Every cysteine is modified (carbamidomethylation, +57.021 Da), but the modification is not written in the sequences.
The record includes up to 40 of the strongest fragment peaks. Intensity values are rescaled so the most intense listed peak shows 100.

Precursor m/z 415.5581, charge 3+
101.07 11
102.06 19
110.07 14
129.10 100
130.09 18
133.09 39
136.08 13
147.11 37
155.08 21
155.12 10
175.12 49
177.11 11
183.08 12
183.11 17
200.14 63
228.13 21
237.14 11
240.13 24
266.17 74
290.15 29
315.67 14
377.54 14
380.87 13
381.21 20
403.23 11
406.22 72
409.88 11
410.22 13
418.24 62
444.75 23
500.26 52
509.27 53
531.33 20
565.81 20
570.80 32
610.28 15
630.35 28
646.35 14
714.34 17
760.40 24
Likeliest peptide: NLEKNDIKDR
Posterior probability: 99%
Other possibilities: nothing close
Molecular formula: C51H89N17O19; Monoisotopic mass: 1243.6521 Da; Error: +0.3 ppm; Organism: Homo sapiens; Residues whose order the peaks leave open: none
Explained peaks:
y1 175.12
y2 290.15
y3 418.24
y4 531.33
y4^2+ 266.17
y5 646.35
y6 760.40
y7^2+ 444.75
y8^2+ 509.27
y9^2+ 565.81
y9^3+ 377.54
b2 228.13
b6 714.34
y8-H2O^2+ 500.26
a2 200.14
parent-NH3^3+ 409.88
imm E 102.06
parent-NH3^3+ isotope 410.22

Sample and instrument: The sample comes from Homo sapiens. Conditions of this sample: strain: HEK293T; medium: DMEM with 10% fetal calf serum and 2 mM glutamine; method: Q Exactive, HCD, label-free. The peptides result from digestion with trypsin. Fragmentation mode: HCD.